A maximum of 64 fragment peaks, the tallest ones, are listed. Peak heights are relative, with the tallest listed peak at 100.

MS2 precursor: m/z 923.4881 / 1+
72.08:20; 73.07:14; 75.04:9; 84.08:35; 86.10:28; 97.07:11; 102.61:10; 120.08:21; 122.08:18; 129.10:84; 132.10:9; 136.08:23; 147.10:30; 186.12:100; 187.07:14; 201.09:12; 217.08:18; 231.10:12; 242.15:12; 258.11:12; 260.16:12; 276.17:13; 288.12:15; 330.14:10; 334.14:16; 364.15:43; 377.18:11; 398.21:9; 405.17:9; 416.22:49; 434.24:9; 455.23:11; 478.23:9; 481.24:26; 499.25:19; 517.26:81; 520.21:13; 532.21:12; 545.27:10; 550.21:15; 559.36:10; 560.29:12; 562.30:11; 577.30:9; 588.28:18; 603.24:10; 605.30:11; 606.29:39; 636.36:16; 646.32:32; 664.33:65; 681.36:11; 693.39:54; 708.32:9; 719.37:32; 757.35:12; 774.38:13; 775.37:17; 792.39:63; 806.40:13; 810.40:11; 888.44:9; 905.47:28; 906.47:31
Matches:
1. TEGKTFQL (prob. 0.99)
Modified residues: none
Chemical formula: C41H66N10O14
Monoisotopic mass: 922.4760 Da
Intensity explained: 44%
Cleavages seen: 6 of 7
From protein: Glycine--tRNA ligase (GARS1, P41250)
Protein's organism: Homo sapiens
Precursor neutral mass: 922.481 Da
Assignments:
* 132.10 = y1
* 260.16 = y2
* 693.39 = y6
* 231.10 = b2
* 288.12 = b3
* 416.22 = b4
* 517.26 = b5
* 664.33 = b6
* 792.39 = b7
* 242.15 = y2-H2O
* 398.21 = b4-H2O
* 499.25 = b5-H2O
* 646.32 = b6-H2O
* 774.38 = b7-H2O
* 775.37 = b7-NH3
* 905.47 = p-H2O
* 377.18 = int TFQ
* 434.24 = int GKTF
* 84.08 = imm K-NH3
* 86.10 = imm L/I
* 120.08 = imm F
* 906.47 = p-H2O iso1

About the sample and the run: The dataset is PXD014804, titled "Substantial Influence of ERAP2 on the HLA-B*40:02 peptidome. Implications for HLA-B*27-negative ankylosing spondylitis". Organism of origin: Homo sapiens. Sample details: strain: HMy2.C1R transfected with HLA-B*40:02; material: B lymphoblastoid cells; extract: HLA class I-bound peptides (W6/32 immunoaffinity, acid elution). No protease was used to prepare these peptides. Instrument and fragmentation method: Q Exactive, HCD.